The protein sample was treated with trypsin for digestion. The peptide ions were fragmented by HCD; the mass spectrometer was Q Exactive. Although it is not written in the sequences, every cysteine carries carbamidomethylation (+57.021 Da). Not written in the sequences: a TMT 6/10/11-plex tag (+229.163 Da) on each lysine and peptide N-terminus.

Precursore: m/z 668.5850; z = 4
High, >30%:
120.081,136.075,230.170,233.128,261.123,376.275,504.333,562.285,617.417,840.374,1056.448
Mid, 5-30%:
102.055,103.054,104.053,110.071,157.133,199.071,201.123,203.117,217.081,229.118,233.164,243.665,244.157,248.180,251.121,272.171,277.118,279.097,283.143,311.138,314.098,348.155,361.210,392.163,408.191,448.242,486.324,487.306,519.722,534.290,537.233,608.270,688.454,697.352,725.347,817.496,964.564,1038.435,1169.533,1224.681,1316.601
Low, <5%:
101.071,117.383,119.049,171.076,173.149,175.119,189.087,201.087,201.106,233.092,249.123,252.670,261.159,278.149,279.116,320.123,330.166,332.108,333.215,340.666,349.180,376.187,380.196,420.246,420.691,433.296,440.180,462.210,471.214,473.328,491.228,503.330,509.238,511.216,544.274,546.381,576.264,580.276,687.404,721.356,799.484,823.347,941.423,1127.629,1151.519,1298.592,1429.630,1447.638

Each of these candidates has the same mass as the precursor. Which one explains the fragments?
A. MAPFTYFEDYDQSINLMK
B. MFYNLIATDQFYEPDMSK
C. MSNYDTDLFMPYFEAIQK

The answer is MSNYDTDLFMPYFEAIQK, option C.

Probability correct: 99%
Peaks accounted for: 120.081 is Imm-F, 504.333 is y2+, 136.075 is Imm-Y, 376.275 is y1+, 1056.448 is b7+, 233.128 is internal PY-CO, 562.285 is b3+, 261.123 is internal PY, 230.170 is tag ion, 840.374 is b5+, 617.417 is y3+, 688.454 is y4+, 487.306 is y2-NH3+, 725.347 is b4+, 361.210 is b1+, 408.191 is internal PYF, 537.233 is internal PYFE, 1169.533 is b8+, 277.118 is internal FE, 817.496 is y5+, 348.155 is internal FEA, 448.242 is b2+, 964.564 is y6+, 608.270 is internal PYFEA, 217.081 is internal DT, 199.071 is internal DT-H2O, 104.053 is Imm-M, 697.352 is a4+, 392.163 is internal MPY, 283.143 is internal YF-CO, 244.157 is y2-NH3++, 486.324 is y2-H2O+, 1316.601 is b9+, 102.055 is Imm-E, 251.121 is internal FM-CO, 279.097 is internal YD, 314.098 is internal DTD-H2O, 229.118 is internal DL, 1224.681 is y8+, 534.290 is a3+, 201.123 is internal DL-CO, 311.138 is internal YF, 1038.435 is b7-H2O+, 233.164 is internal LF-CO, 333.215 is a1+, 249.123 is internal FE-CO, 101.071 is Imm-Q, 941.423 is b6+, 1127.629 is y7+, 332.108 is internal DTD, 261.159 is internal LF, 440.180 is internal YFE, 330.166 is internal TDL, 511.216 is internal YFEA, 544.274 is b3-H2O+, 1447.638 is b10+, 252.670 is y2++, 189.087 is internal DT-CO, 799.484 is y5-H2O+, 201.087 is internal EA, 376.187 is internal DLF, 1298.592 is b9-H2O+, 420.246 is a2+, 279.116 is internal FM, 721.356 is internal PYFEAI, 1151.519 is b8-H2O+, 1429.630 is b10-H2O+, 823.347 is b5-NH3+